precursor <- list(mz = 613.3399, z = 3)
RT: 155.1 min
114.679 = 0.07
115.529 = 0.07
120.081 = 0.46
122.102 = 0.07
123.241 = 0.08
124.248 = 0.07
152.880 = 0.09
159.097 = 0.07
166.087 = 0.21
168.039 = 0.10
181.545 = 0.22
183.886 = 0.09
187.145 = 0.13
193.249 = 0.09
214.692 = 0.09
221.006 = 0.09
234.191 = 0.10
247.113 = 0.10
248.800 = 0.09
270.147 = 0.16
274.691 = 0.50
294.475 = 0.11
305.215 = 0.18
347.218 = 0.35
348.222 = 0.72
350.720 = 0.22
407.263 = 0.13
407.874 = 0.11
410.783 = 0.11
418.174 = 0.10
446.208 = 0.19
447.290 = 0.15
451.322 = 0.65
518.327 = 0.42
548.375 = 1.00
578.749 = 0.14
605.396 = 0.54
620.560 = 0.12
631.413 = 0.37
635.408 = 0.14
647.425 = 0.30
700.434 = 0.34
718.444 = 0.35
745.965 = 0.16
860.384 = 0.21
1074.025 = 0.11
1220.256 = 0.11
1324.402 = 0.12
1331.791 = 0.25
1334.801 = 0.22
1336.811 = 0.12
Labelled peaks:
immonium F: 120.081
b2: 247.113
y2(2+): 274.691
cleaved tag: 305.215
b5: 446.208
y1: 451.322
y2: 548.375
y3: 605.396
b9: 860.384
Sequence: VM[Oxidation]AGALEGDLFIGPK[TMTpro]
Certainty: 40%
Alternatives: VM[Oxidation]AGALEGDIFIGPK[TMTpro] - 40%

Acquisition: Source species: Mus musculus. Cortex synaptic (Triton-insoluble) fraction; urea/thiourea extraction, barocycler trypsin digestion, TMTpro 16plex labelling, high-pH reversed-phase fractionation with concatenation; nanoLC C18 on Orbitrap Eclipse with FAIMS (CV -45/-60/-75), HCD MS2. The sample: strain: Ts65Dn x B6C3F1 offspring; material: cerebral cortex synaptic fraction; extract: Triton-insoluble synaptic fraction. Proteins were digested with trypsin.